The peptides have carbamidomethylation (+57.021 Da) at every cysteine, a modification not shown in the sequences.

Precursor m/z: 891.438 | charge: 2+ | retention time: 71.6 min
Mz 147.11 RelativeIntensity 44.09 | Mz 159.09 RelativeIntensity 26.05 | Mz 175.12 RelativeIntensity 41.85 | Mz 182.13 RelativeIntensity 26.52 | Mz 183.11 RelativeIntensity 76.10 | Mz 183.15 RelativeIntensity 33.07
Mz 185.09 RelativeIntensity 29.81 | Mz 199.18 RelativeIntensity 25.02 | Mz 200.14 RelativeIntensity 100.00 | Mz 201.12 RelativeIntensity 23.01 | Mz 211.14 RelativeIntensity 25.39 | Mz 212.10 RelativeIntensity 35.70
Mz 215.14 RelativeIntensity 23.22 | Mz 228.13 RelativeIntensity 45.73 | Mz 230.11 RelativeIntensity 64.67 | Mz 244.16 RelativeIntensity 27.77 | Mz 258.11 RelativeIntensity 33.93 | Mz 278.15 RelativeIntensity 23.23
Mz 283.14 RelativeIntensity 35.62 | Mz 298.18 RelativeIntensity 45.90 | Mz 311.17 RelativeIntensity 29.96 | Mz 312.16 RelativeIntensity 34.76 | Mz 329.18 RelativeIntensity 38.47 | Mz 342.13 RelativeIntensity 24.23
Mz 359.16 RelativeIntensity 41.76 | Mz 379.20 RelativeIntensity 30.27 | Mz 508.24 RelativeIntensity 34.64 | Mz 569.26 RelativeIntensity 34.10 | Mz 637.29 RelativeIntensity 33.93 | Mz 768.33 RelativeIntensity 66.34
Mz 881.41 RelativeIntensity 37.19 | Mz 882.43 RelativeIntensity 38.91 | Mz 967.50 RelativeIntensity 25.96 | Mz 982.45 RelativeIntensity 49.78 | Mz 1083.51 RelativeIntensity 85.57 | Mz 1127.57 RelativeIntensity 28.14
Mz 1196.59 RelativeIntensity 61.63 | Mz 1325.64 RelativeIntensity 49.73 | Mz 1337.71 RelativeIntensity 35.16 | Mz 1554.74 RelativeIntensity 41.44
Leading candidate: QVTQELTTLMEETMK, probability 99%
Backbone bonds with an ion: 13 of 14
Organism: Zalophus californianus
Neutral mass: 1780.861 Da
Peaks accounted for: 200.14 [a2] | 1083.51 [y9] | 183.11 [internal-VT-H2O] | 768.33 [y6] | 230.11 [internal-TQ] | 1196.59 [y10] | 982.45 [y8] | 1325.64 [y11] | 228.13 [b2] | 147.11 [y1] | 359.16 [internal-TQE] | 1554.74 [y13] | 882.43 [precursor-H2O^2] | 329.18 [b3] | 881.41 [y7] | 212.10 [internal-TQ-H2O] | 312.16 [b3-NH3] | 508.24 [y4] | 569.26 [b5-NH3] | 258.11 [internal-QE] | 637.29 [y5] | 379.20 [y3] | 311.17 [b3-H2O] | 1127.57 [b10-H2O] | 278.15 [y2] | 215.14 [internal-LT] | 201.12 [internal-VT]

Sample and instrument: Biological source: Zalophus californianus. Sample details: material: cerebrospinal fluid; setting: stranded animals in rehabilitation, collected post-mortem. The protein sample was treated with trypsin for digestion. Data were collected on Orbitrap Fusion Lumos.